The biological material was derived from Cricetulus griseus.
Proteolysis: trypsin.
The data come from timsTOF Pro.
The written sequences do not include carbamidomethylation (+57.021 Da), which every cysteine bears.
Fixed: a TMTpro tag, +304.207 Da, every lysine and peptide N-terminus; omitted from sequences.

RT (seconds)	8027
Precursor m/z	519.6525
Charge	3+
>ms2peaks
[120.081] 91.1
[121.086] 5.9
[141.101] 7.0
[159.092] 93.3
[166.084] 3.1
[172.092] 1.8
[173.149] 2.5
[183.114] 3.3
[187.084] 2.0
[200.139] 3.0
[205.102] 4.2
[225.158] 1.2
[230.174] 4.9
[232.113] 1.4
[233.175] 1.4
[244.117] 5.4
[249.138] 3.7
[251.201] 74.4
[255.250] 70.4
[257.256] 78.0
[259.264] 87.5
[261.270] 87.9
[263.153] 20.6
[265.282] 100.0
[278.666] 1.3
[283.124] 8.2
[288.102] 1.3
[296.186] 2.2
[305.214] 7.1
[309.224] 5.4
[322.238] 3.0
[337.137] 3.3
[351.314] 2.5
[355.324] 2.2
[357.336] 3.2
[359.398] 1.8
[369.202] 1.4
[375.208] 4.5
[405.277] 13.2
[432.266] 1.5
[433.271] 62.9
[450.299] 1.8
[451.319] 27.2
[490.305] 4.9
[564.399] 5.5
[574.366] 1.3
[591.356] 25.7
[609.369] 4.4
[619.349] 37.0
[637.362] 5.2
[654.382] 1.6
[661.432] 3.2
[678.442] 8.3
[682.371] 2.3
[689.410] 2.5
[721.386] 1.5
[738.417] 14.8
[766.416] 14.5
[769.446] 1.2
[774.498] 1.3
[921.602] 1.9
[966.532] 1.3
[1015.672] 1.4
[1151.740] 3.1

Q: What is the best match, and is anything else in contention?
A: QWFINIK
Certainty: 99%

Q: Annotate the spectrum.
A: 120.081: imm F, 121.086: imm F 13C, 159.092: imm W, 305.214: intact tag, 405.277: a1, 433.271: b1, 451.319: y1, 564.399: y2, 591.356: a2, 619.349: b2, 678.442: y3, 738.417: a3, 766.416: b3, 774.498: y4-NH3

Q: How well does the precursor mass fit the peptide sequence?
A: The error is -1.0 ppm relative to the theoretical m/z of 519.6530.

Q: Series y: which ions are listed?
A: y1, y2 and y3.